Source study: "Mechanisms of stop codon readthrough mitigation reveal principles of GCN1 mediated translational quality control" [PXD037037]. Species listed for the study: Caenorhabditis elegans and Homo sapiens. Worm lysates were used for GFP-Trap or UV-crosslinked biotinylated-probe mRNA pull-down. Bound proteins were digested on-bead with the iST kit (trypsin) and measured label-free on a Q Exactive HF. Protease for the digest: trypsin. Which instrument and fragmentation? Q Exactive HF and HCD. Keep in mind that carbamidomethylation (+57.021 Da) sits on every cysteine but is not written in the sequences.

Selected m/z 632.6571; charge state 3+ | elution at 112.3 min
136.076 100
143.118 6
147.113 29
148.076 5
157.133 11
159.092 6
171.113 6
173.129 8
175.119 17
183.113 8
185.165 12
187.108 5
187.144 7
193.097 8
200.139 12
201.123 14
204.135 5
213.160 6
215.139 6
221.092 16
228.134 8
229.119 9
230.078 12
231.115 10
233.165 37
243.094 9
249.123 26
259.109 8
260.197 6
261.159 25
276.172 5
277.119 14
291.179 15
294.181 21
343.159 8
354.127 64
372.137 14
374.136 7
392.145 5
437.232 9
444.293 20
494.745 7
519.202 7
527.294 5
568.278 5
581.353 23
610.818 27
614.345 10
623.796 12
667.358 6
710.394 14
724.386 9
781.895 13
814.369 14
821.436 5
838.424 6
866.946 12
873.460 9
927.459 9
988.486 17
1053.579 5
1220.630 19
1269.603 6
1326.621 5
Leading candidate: YGLDNLPSNRTEEIFK, probability 0.99
Mods: none
Formula: C84H130N22O28
Monoisotopic mass: 1894.9425 Da
Error: +3.7 ppm
Share of listed intensity explained: 32%
Cleavages seen: 9 of 15
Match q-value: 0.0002
Protein match: Pre-mRNA-splicing factor Syf1/CRNKL1-like C-terminal HAT-repeats domain-containing protein (syf-3, A9D4S6)
Residues: 283-298
Taxon: Caenorhabditis elegans
Measured neutral mass: 1894.949 Da
Residues whose order the peaks leave open: P7-E13
Peak assignments:
136.076 100 immonium Y
143.118 6 n/a
147.113 29 y1
148.076 5 n/a
157.133 11 n/a
159.092 6 n/a
171.113 6 n/a
173.129 8 n/a
175.119 17 n/a
183.113 8 n/a
185.165 12 n/a
187.108 5 n/a
187.144 7 n/a
193.097 8 a2
200.139 12 n/a
201.123 14 n/a
204.135 5 y3^2
213.160 6 n/a
215.139 6 n/a
221.092 16 b2
228.134 8 n/a
229.119 9 n/a
230.078 12 n/a
231.115 10 n/a
233.165 37 n/a
243.094 9 n/a
249.123 26 n/a
259.109 8 n/a
260.197 6 n/a
261.159 25 n/a
276.172 5 y2-18
277.119 14 n/a
291.179 15 n/a
294.181 21 y2
343.159 8 int. LDN
354.127 64 n/a
372.137 14 n/a
374.136 7 n/a
392.145 5 n/a
437.232 9 n/a
444.293 20 n/a
494.745 7 n/a
519.202 7 n/a
527.294 5 n/a
568.278 5 n/a
581.353 23 n/a
610.818 27 y10^2
614.345 10 n/a
623.796 12 n/a
667.358 6 y11^2
710.394 14 n/a
724.386 9 y12^2
781.895 13 y13^2
814.369 14 n/a
821.436 5 n/a
838.424 6 n/a
866.946 12 y15^2
873.460 9 n/a
927.459 9 n/a
988.486 17 n/a
1053.579 5 n/a
1220.630 19 y10
1269.603 6 n/a
1326.621 5 n/a